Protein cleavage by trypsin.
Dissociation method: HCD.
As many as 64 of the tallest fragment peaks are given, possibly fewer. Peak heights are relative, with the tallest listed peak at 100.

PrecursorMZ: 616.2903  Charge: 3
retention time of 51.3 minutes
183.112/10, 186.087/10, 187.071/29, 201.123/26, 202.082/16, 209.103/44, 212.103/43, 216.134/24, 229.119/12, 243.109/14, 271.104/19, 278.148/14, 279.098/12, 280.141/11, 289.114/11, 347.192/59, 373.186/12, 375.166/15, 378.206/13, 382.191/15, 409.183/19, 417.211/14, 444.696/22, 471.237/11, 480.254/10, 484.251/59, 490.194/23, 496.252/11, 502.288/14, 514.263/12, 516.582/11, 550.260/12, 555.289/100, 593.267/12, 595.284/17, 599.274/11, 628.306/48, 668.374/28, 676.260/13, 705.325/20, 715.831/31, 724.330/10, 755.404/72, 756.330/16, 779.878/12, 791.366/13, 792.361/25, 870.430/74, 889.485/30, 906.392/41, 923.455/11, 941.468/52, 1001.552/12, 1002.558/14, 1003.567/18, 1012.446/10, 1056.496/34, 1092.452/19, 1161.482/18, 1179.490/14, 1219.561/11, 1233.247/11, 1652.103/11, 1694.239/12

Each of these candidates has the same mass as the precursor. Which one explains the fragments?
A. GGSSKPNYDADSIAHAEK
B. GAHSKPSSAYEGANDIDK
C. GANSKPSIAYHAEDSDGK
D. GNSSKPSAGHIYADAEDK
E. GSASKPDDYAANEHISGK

Best fit: A

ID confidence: confident
Ions assigned: 183.112 [int SI-H2O], 187.071 [int DA], 201.123 [int SI], 202.082 [b3], 209.103 [int AH], 212.103 [int PN], 216.134 [int SK], 271.104 [b4-H2O], 278.148 [y5++], 279.098 [int YD], 280.141 [int AHA], 289.114 [b4], 347.192 [y3], 375.166 [int PNY], 378.206 [y7++], 409.183 [int AHAE], 417.211 [b5], 444.696 [b9-H2O++], 471.237 [y9++], 484.251 [y4], 490.194 [int PNYD], 496.252 [b6-H2O], 514.263 [b6], 555.289 [y5], 628.306 [b7], 668.374 [y6], 676.260 [int PNYDAD], 715.831 [y13++], 755.404 [y7], 779.878 [y14++], 791.366 [b8], 870.430 [y8], 906.392 [b9], 923.455 [y9-H2O], 941.468 [y9], 1056.496 [y10], 1092.452 [b11], 1161.482 [b12-H2O], 1179.490 [b12], 1219.561 [y11]